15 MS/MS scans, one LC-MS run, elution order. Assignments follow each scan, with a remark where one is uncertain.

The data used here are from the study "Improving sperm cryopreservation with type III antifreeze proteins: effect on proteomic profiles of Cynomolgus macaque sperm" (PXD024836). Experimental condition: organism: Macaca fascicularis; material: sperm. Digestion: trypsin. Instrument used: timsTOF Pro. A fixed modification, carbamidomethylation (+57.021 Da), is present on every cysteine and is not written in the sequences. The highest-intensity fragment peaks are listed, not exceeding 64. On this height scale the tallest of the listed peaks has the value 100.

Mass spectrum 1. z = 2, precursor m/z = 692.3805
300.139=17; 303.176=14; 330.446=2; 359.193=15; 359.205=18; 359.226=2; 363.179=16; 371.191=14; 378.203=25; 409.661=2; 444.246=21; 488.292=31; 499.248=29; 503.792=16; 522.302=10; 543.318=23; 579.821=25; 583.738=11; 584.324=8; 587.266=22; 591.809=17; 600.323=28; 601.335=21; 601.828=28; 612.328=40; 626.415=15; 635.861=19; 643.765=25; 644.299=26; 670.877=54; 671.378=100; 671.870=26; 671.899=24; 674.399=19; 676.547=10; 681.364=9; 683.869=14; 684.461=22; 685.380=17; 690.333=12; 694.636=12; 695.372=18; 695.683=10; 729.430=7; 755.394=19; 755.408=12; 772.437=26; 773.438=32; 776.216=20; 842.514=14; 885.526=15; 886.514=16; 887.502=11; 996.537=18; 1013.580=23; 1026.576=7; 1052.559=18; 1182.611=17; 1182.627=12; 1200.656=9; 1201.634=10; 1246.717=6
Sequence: ALDAQIK(carb)NKPSR
How sure: 0.85
Runners-up: ALDAQIKNK(carb)PSR 0.05
Matched intensity: 27%
Fragment assignments, assuming the first:
  359.205 y(3)
  371.191 b(4)
  378.203 y(6)-NH3²⁺
  499.248 b(5)
  584.324 y(5)-NH3
  591.809 y(10)-NH3²⁺
  600.323 y(10)²⁺
  601.335 y(5)
  612.328 b(6)
  683.869 prec-NH3²⁺
  755.408 y(6)-NH3
  772.437 y(6)
  885.526 y(7)
  996.537 y(8)-NH3
  1013.580 y(8)
  1182.627 y(10)-NH3

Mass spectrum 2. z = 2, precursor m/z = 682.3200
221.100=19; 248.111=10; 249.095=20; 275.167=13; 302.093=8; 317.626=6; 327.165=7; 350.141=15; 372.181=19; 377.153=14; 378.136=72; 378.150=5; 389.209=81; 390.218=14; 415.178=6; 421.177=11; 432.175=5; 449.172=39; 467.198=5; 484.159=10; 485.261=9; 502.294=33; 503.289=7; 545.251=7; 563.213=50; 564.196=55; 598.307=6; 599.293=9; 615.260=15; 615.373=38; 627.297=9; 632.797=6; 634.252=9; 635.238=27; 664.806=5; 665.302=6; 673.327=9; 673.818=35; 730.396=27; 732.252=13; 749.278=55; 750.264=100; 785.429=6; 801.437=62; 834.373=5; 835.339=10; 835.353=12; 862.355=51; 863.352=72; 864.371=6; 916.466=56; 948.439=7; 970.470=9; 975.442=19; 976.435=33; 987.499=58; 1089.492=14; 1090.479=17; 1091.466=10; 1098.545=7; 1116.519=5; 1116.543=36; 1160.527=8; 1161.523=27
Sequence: none found

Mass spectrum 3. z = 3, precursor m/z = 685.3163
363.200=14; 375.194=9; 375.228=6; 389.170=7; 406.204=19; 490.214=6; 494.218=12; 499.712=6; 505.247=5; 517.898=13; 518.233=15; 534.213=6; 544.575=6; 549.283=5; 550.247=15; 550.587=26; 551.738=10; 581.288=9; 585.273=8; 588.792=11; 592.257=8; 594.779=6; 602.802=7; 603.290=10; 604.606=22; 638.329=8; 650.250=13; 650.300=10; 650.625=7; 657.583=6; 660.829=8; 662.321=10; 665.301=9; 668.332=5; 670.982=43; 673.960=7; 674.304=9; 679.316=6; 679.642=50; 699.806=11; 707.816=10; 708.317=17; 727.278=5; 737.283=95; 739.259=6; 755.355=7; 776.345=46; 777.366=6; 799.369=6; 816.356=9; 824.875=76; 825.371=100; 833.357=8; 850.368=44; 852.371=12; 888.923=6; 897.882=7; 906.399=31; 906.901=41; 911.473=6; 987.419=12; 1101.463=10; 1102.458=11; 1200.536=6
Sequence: AK(carb)YPHDVVNHLSCDEAR
How sure: 0.75
Runners-up: (carb)-AKYPHDVVNHLSCDEAR 0.10
Fragment assignments, assuming the first:
  375.194 y(3)
  406.204 b(3)
  490.214 y(4)
  494.218 y(8)²⁺
  550.247 y(14)³⁺
  550.587 y(14)³⁺ 13C
  592.257 y(10)-NH3²⁺
  602.802 b(10)²⁺
  604.606 y(15)³⁺
  650.250 y(5)
  650.300 y(11)²⁺
  662.321 int(PHDVVN)
  679.316 prec-H2O³⁺
  679.642 prec-NH3³⁺
  707.816 y(12)²⁺
  708.317 y(12)²⁺ 13C
  737.283 y(6)
  755.355 b(6)
  776.345 y(13)²⁺
  816.356 y(14)-NH3²⁺
  824.875 y(14)²⁺
  825.371 y(14)²⁺ 13C
  850.368 y(7)
  897.882 y(15)-NH3²⁺
  906.399 y(15)²⁺
  906.901 y(15)²⁺ 13C
  987.419 y(8)
  1101.463 y(9)
  1102.458 y(9) 13C
  1200.536 y(10)

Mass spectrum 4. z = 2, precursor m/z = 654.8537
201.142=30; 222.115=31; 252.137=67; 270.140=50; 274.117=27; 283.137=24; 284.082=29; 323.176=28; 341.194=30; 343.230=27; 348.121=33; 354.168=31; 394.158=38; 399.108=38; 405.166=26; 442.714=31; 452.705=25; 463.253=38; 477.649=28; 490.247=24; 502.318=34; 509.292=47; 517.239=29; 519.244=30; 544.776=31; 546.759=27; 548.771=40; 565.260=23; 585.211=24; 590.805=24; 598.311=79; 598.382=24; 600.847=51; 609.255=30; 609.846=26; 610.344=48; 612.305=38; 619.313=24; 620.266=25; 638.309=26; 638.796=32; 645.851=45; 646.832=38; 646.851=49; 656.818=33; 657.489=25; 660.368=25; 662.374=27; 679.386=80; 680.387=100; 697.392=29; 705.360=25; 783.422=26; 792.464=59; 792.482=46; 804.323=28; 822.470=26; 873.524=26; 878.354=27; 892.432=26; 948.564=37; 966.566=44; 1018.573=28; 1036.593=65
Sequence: LCSGVLGT(-h2o)VVHGK
How sure: 0.65
Fragment assignments:
  274.117 b(2)
  341.194 y(3)
  509.292 y(11)-H2O²⁺
  517.239 b(5)
  598.311 y(12)²⁺
  612.305 b(6)-H2O
  645.851 prec-H2O²⁺
  662.374 y(7)-NH3
  679.386 y(7)
  792.464 y(8)
  873.524 y(9)-H2O
  948.564 y(10)
  1018.573 y(11)-NH3

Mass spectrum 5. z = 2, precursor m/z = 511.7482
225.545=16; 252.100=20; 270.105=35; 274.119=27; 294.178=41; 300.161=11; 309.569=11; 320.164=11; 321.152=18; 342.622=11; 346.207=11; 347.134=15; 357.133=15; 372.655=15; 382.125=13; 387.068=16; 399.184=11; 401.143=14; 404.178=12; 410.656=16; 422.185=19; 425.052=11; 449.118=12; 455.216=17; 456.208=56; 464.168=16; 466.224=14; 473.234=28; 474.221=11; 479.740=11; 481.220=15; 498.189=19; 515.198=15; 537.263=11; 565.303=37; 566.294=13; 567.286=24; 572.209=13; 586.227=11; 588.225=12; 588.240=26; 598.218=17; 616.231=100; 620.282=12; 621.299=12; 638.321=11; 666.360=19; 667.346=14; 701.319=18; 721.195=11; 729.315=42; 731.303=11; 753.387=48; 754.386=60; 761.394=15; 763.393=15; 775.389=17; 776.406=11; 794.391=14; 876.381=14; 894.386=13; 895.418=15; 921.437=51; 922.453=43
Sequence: TE(-h2o)GSVCLFK
How sure: 0.45
Runners-up: T(-h2o)EGSVCLFK 0.40
Fragment assignments, assuming the first:
  270.105 b(3)
  294.178 y(2)
  347.134 int(SVC)
  357.133 b(4)
  456.208 b(5)
  567.286 y(4)
  588.240 a(6)
  598.218 b(6)-H2O
  616.231 b(6)
  666.360 y(5)
  701.319 a(7)
  729.315 b(7)
  753.387 y(6)
  876.381 b(8)
  921.437 y(8)

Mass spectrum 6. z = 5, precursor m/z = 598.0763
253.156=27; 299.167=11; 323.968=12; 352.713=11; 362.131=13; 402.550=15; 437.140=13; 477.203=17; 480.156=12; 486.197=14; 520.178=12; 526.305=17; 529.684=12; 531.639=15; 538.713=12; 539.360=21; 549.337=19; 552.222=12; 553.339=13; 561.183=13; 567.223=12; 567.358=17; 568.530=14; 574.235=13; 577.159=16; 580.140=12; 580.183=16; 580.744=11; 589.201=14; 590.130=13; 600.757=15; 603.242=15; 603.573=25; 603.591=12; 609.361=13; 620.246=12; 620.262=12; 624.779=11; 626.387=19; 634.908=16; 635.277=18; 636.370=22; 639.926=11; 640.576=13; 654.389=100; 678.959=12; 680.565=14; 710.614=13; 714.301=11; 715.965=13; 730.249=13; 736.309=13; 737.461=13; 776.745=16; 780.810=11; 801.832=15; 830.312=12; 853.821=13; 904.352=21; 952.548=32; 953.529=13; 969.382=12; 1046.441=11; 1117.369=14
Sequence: IRPISSIGQVQSYMEHHCNN(deam)STDRR
How sure: 0.30
Runners-up: IRPISSIGQVQSYMEHHCN(deam)NSTDRR 0.30
Fragment assignments, assuming the first:
  299.167 int(IGQ)
  539.360 a(5)
  567.358 b(5)
  574.235 y(13)³⁺
  580.744 y(9)²⁺
  603.242 y(14)³⁺
  603.573 y(14)³⁺ 13C
  636.370 b(6)-H2O
  654.389 b(6)
  678.959 y(16)³⁺
  904.352 y(14)²⁺
  952.548 b(9)

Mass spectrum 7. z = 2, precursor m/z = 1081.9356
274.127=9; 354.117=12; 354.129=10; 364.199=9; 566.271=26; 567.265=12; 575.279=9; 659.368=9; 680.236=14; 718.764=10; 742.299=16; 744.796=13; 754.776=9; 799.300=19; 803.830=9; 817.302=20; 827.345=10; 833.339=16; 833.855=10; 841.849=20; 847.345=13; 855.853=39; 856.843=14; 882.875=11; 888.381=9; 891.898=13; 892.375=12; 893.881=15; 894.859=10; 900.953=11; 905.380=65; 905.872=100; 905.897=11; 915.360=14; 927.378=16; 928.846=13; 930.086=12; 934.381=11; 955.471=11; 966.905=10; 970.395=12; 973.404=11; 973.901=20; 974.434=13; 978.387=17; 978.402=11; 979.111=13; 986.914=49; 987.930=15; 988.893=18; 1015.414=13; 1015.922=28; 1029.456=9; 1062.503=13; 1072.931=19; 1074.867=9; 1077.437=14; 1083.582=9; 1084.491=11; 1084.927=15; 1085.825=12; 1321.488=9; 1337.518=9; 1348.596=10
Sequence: NGQYGCHPYGTTTCLVYGD
How sure: 0.99
Matched intensity: 37% | Peptide ends: one end was not made by the enzyme
Fragment assignments:
  354.129 y(3)
  566.271 y(5)
  680.236 b(6)
  799.300 b(14)²⁺
  817.302 b(7)
  827.345 y(7)
  841.849 y(15)-H2O²⁺
  847.345 b(15)-NH3²⁺
  855.853 b(15)²⁺
  905.380 b(16)²⁺
  978.402 b(17)-NH3²⁺
  986.914 b(17)²⁺
  1015.414 b(18)²⁺
  1015.922 y(18)-H2O²⁺
  1029.456 y(9)
  1072.931 prec-H2O²⁺
  1077.437 b(9)

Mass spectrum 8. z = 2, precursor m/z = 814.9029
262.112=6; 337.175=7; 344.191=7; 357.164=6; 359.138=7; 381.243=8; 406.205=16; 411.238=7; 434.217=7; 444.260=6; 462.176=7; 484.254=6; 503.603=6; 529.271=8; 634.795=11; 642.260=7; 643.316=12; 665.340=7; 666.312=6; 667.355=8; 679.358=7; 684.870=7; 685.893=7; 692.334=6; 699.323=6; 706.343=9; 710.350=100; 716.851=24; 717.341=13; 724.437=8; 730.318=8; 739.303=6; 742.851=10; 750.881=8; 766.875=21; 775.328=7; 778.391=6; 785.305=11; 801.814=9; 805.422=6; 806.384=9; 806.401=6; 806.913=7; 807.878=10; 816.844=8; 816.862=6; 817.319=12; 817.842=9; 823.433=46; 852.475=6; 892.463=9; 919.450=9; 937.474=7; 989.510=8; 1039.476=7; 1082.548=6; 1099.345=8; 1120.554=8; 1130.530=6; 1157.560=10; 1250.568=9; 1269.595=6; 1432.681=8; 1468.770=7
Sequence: PVFQGYNLPHATER
How sure: 0.99
Matched intensity: 41% | Peptide ends: one end was not made by the enzyme
Fragment assignments:
  344.191 b(3)
  529.271 b(5)
  634.795 y(11)-NH3²⁺
  643.316 y(11)²⁺
  692.334 b(6)
  710.350 y(6)
  716.851 y(12)²⁺
  805.422 y(7)-H2O
  806.384 b(7)
  806.401 prec-NH3²⁺
  823.433 y(7)
  919.450 b(8)
  937.474 y(8)
  1157.560 y(10)
  1432.681 y(12)

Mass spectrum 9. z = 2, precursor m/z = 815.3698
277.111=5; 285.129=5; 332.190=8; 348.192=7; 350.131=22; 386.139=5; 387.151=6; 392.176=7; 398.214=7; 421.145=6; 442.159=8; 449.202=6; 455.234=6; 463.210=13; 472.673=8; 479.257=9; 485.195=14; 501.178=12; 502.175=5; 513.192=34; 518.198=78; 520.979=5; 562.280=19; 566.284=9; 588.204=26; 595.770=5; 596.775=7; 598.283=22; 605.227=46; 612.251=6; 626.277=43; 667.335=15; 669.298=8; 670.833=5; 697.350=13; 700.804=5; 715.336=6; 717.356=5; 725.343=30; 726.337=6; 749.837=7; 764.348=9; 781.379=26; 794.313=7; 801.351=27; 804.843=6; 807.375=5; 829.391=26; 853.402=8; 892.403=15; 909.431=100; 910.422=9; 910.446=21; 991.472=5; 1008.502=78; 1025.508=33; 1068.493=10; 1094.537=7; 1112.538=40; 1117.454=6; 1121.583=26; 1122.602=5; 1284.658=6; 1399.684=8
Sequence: HFLGPYNPVSPCQN
How sure: 0.99
Matched intensity: 30% | Peptide ends: one end was not made by the enzyme
Fragment assignments:
  285.129 b(2)
  398.214 b(3)
  421.145 y(3)
  455.234 b(4)
  518.198 y(4)
  588.204 y(5)-NH3
  605.227 y(5)
  669.298 int(PVSPCQ)
  801.351 y(7)
  829.391 b(7)
  1025.508 b(9)
  1094.537 b(10)-H2O
  1112.538 b(10)

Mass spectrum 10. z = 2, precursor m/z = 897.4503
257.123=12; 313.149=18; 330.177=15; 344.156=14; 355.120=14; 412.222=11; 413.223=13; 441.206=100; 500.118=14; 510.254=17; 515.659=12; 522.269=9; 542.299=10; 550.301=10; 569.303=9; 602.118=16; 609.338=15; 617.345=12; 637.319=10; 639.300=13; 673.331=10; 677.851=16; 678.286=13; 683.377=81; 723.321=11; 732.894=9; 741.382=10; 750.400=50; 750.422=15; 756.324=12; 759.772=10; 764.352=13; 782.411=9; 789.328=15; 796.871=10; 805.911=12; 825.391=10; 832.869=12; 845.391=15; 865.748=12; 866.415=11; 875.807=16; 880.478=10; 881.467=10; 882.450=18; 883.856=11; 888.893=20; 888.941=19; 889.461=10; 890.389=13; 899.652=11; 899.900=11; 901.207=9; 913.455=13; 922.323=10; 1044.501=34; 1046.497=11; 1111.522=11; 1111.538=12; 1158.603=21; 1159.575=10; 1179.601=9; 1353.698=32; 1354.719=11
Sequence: PSQQPVLMTEPSLNPR
How sure: 0.75
Fragment assignments:
  313.149 b(3)
  344.156 int(SQQ)
  441.206 b(4)
  542.299 int(PVLMT)
  569.303 y(5)-NH3
  637.319 b(6)
  683.377 y(6)
  732.894 y(13)-NH3²⁺
  741.382 y(13)²⁺
  750.422 b(7)
  881.467 b(8)
  888.941 prec-NH3²⁺
  913.455 y(8)
  1044.501 y(9)
  1111.538 b(10)
  1353.698 y(12)

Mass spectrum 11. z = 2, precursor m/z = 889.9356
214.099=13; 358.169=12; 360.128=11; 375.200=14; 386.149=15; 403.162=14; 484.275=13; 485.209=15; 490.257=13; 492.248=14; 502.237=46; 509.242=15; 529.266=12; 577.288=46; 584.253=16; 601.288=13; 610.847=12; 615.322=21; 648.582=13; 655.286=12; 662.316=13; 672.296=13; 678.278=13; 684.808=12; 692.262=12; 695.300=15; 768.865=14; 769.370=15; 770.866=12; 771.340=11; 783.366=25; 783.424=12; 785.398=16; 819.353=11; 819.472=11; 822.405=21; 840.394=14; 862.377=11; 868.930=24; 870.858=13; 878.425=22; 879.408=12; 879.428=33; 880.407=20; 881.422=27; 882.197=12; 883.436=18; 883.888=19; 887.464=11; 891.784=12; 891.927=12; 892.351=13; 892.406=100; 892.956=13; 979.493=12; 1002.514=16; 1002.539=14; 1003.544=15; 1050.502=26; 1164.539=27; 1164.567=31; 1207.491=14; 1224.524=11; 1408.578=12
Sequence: AK(carb)CVINATGPFTDSVR
How sure: 0.25
Runners-up: (carb)-AKCVINATGPFTDSVR 0.15
Fragment assignments, assuming the first:
  386.149 b(3)-NH3
  485.209 b(4)-NH3
  502.237 b(4)
  577.288 y(5)
  615.322 b(5)
  768.865 y(14)²⁺
  769.370 y(14)²⁺ 13C
  783.366 b(7)-NH3
  878.425 y(8)
  881.422 prec-NH3²⁺
  883.436 b(8)-H2O
  1050.502 y(10)
  1164.567 y(11)

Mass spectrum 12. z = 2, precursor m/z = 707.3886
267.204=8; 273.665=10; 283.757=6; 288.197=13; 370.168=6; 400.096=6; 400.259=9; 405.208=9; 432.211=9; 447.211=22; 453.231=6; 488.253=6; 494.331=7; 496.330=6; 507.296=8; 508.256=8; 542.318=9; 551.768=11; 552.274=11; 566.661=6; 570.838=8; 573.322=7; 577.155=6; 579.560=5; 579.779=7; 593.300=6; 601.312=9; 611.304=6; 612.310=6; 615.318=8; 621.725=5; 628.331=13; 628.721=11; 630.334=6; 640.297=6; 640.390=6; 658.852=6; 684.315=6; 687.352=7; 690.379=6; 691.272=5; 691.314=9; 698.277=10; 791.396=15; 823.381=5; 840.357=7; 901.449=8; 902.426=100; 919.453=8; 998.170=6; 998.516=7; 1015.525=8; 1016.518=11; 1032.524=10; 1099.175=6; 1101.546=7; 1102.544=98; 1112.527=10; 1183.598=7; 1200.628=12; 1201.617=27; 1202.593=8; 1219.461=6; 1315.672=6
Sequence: VIVSLQ(-nh3)YPQDLR
How sure: 0.70
Fragment assignments:
  288.197 y(2)
  494.331 b(5)-H2O
  508.256 y(8)²⁺
  551.768 y(9)²⁺
  552.274 y(9)²⁺ 13C
  601.312 y(10)²⁺
  611.304 y(5)-NH3
  628.331 y(5)
  791.396 y(6)
  902.426 y(7)
  1015.525 y(8)
  1102.544 y(9)
  1183.598 y(10)-H2O
  1201.617 y(10)

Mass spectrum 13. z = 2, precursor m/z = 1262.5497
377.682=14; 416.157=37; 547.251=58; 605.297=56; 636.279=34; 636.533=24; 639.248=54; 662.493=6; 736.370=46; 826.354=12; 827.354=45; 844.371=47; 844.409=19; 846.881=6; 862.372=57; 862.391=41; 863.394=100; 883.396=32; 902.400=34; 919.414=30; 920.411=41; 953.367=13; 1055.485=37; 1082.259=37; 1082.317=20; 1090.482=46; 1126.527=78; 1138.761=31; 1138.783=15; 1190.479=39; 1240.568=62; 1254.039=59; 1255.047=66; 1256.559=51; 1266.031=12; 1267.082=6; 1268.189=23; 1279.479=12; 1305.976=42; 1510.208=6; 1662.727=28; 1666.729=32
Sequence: IMQSSSEVGYDAM(ox)AGDFVNMVEK
How sure: 0.30
Runners-up: YFLQN(-nh3)FSCFLEETAEEWAEK 0.10; YFLQ(-nh3)NFSCFLEETAEEWAEK 0.05
Fragment assignments, assuming the first:
  547.251 b(5)
  862.391 b(8)
  919.414 b(9)
  1254.039 prec-NH3²⁺
  1256.559 y(11)

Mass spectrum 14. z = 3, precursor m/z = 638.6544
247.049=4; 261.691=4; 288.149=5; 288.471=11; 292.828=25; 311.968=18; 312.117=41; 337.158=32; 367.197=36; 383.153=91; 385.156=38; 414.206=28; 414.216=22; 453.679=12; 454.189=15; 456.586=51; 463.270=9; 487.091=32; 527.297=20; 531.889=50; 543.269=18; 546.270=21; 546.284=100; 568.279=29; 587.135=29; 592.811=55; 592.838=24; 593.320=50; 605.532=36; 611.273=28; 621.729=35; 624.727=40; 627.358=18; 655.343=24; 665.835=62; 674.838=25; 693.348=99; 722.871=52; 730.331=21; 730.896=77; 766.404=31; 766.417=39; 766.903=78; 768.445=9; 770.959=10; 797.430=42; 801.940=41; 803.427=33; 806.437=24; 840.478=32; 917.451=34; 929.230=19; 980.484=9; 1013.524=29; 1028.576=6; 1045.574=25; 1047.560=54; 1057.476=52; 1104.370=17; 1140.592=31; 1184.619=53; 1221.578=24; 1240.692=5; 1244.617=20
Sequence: (pyro)-EAEAAIYHLQLFEELR
How sure: 0.75
Fragment assignments:
  312.117 b(3)
  383.153 b(4)
  454.189 b(5)
  527.297 int(IYHL)
  546.270 b(10)-NH3²⁺
  546.284 y(4)
  592.811 y(9)²⁺
  665.835 y(10)-NH3²⁺
  693.348 y(5)
  730.331 b(7)
  730.896 y(11)²⁺
  766.417 y(12)²⁺
  801.940 y(13)²⁺
  806.437 y(6)
  917.451 y(7)-NH3
  980.484 b(9)
  1047.560 y(8)
  1184.619 y(9)

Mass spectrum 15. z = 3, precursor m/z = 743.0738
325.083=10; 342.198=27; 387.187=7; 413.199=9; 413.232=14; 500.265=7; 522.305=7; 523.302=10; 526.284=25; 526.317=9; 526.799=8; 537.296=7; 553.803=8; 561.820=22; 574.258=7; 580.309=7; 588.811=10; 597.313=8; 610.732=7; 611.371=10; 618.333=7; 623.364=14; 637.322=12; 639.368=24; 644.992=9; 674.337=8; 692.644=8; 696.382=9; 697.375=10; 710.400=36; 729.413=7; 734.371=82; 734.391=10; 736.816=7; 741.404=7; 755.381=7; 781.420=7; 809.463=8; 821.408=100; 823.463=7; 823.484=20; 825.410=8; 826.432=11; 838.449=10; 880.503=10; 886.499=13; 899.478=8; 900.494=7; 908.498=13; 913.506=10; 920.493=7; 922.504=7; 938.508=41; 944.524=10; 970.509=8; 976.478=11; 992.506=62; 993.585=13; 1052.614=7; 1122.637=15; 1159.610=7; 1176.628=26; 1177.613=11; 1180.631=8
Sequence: LEVAPISDIIAIK(carb)SPDTFVR
How sure: 0.90
Matched intensity: 50%
Fragment assignments:
  342.198 b(3)
  413.199 int(PISD)
  413.232 b(4)
  522.305 y(4)
  526.284 int(PISDI)
  580.309 y(10)-NH3²⁺
  588.811 y(10)²⁺
  623.364 b(6)
  637.322 y(5)
  639.368 int(PISDII)
  710.400 b(7)
  734.391 y(6)
  821.408 y(7)
  825.410 b(8)
  899.478 y(16)-NH3²⁺
  920.493 b(9)-H2O
  938.508 b(9)
  992.506 y(8)
  1122.637 b(11)
  1159.610 y(10)-NH3
  1176.628 y(10)